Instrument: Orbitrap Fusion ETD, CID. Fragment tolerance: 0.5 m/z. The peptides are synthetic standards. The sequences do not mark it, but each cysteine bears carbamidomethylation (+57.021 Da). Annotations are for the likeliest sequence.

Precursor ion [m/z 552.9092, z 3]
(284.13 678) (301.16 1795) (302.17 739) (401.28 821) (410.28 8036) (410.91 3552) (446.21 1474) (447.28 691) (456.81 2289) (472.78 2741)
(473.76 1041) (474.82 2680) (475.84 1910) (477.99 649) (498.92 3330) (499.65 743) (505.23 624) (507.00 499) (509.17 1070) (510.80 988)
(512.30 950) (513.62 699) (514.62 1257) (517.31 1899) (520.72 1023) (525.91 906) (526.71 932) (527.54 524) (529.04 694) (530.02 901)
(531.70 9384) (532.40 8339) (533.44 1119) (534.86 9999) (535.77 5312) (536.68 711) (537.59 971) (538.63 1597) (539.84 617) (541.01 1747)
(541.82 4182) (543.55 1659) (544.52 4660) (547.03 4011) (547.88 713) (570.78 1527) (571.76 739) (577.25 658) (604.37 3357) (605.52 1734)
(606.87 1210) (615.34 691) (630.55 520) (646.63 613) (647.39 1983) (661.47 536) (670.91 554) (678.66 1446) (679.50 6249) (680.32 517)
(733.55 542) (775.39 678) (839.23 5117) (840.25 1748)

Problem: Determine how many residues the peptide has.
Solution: Length: 14 residues.

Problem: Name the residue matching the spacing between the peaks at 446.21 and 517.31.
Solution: It works out to 71.10, which fits alanine (A) (residue mass 71.04).

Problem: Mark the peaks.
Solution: 446.21 (y(4)+), 517.31 (y(5)+ +A), 604.37 (y(6)+ +S), 410.28 (y(8)++ +SK), 541.01 (y(10)++ +M[Oxidation]N), 498.92 (y(13)+++ +HM[Oxidation]E), 301.16 (b(2)+ +YH), 577.25 (b(4)+ +M[Oxidation]E), 570.78 (b(9)++), 547.03 (precursor-H2O+++)

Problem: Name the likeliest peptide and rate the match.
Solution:
#1 YHM[Oxidation]EM[Oxidation]NSKSAPSSR | high

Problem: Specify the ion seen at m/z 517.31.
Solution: That peak, m/z 517.31, is y(5)+: the last 5 residues (APSSR), charge 1+.